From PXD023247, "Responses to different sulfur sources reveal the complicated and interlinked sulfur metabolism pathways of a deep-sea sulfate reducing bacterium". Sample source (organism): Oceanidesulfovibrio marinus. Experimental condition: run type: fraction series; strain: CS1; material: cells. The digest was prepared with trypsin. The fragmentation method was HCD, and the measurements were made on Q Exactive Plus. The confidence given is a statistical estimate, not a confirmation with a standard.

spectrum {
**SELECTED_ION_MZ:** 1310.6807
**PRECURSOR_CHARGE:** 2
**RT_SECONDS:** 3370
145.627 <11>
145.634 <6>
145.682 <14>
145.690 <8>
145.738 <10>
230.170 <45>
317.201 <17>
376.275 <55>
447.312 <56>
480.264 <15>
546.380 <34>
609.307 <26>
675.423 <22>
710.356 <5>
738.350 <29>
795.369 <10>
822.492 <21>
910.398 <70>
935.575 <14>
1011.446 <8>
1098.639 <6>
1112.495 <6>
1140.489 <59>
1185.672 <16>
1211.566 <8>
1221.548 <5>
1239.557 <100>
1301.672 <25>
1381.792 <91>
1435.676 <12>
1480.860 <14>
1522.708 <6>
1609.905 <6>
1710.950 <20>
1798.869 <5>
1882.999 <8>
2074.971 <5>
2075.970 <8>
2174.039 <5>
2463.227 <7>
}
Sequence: (tmt)-SYEEGDTEVPVSYLFEVAK(tmt) (0.99)
Mods: a TMT 6/10/11-plex tag on the N-terminus and a TMT 6/10/11-plex tag on K19 | Elemental formula: C114[13C]8H184N22[15N]2O39 | Calculated monoisotopic mass: 2619.3362 Da | Mass error: +4.1 ppm | Share of listed intensity explained: 94% | Taxon: Oceanidesulfovibrio marinus | Residues the ladder does not order: P10-V11
Explained peaks:
- 376.28: y1
- 447.31: y2
- 546.38: y3
- 675.42: y4
- 822.49: y5
- 935.58: y6
- 1098.64: y7
- 1185.67: y8
- 1381.79: y10
- 1480.86: y11
- 1609.91: y12
- 1710.95: y13
- 1883.00: y15
- 317.20: b1
- 480.26: b2
- 609.31: b3
- 738.35: b4
- 795.37: b5
- 910.40: b6
- 1011.45: b7
- 1140.49: b8
- 1239.56: b9
- 1435.68: b11
- 1522.71: b12
- 1798.87: b14
- 2074.97: b16
- 2174.04: b17
- 1221.55: b9-H2O
- 710.36: a4
- 1112.50: a8
- 1211.57: a9
- 1301.67: precursor-H2O 2+
- 230.17: whole tag
- 2075.97: b16 M+1